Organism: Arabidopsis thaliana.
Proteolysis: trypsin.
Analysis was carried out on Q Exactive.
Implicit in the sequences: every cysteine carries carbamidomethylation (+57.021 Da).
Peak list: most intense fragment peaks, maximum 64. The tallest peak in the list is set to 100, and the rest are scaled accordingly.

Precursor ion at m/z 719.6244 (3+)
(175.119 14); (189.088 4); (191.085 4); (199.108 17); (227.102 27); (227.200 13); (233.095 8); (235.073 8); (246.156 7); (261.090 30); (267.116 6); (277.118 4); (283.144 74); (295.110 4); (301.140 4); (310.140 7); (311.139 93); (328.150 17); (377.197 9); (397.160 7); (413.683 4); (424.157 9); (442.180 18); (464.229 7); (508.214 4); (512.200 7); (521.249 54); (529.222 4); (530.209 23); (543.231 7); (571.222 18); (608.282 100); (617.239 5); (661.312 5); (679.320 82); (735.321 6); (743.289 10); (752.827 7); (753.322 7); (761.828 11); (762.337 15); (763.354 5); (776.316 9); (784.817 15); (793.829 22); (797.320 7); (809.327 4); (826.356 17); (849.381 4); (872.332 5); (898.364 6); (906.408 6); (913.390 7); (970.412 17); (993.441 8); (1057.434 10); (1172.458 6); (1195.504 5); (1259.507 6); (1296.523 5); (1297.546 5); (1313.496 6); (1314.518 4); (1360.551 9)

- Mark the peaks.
  y1 +R at 175.119 | y2 +A at 246.156 | y3 +M at 377.197 | y4 +S at 464.229 | y5 +G at 521.249 | y6 +S at 608.282 | y7 +A at 679.320 | y8 +M(ox) at 826.356 | y8^2 at 413.683 | y9 +S at 913.390 | y10 +G at 970.412 | y11 +S at 1057.434 | y11^2 at 529.222 | y12 +D at 1172.458 | y13 +S at 1259.507 | y14 +T at 1360.551 | y16^2 +PE at 793.829 | b2 +FY at 311.139 | b3 +M at 442.180 | b4 +E at 571.222 | b6 +PE at 797.320 | b7 +T at 898.364 | y7-H2O at 661.312 | y8-NH3 at 809.327 | y10-CH4SO at 906.408 | y11-CH4SO at 993.441 | y13-CH4SO at 1195.504 | y16-CH4SO^2 at 761.828 | y16-H2O^2 at 784.817 | b12-H2O at 1313.496 | a2 at 283.144 | a4 at 543.231 | internal TS at 189.088 | internal EP-CO at 199.108 | internal EP at 227.102 | internal ME-CO at 233.095 | internal SM(ox) at 235.073 | internal ME at 261.090 | internal YM-CO at 267.116 | internal YM at 295.110 | internal PET-H2O at 310.140 | internal PET at 328.150 | internal YME at 424.157 | internal PETSD at 530.209 | internal PETSDS at 617.239

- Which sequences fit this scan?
  FYMEPETSDSGSM(ox)ASGSMAR
Probability: 0.99

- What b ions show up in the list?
  b2, b3, b4, b6 and b7.

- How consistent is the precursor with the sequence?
  Theoretical m/z 719.6238; mass error +0.8 ppm.

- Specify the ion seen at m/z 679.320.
  The m/z 679.320 peak is y7, meaning the last 7 residues (ASGSMAR), charge 1+.